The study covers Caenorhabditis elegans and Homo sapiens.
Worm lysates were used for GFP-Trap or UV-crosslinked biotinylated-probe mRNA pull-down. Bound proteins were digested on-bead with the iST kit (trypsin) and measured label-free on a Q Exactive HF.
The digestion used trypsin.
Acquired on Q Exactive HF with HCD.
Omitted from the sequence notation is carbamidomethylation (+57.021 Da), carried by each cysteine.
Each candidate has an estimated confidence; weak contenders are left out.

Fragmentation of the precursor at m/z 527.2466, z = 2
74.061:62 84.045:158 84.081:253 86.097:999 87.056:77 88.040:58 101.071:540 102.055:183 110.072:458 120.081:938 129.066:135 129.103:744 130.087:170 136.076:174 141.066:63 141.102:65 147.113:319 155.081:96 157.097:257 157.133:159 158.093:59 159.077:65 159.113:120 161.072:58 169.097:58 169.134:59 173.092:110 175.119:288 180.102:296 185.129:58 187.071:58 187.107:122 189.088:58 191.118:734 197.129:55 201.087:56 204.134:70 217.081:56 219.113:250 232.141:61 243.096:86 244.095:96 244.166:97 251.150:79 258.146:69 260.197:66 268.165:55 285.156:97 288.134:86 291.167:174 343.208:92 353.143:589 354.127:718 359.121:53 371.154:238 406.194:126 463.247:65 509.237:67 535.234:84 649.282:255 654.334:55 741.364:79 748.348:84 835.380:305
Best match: AFSVNEDSGK (99%)
Modifications: none
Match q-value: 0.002
Protein: Alanine--tRNA ligase, cytoplasmic (aars-2, O01541)
Location: 893-902
Order not shown by the fragments: A1-F2
Assignments: 84.045 -> Imm-E-H2O, 84.081 -> Imm-K-NH3, 87.056 -> Imm-N, 88.040 -> Imm-D, 102.055 -> Imm-E, 120.081 -> Imm-F, 129.103 -> y1-H2O, 130.087 -> y1-NH3, 147.113 -> y1, 187.107 -> y2-NH3, 191.118 -> a2, 204.134 -> y2, 219.113 -> b2, 288.134 -> b3-H2O, 291.167 -> y3, 359.121 -> internal NED, 406.194 -> y4, 535.234 -> y5, 649.282 -> y6, 748.348 -> y7, 835.380 -> y8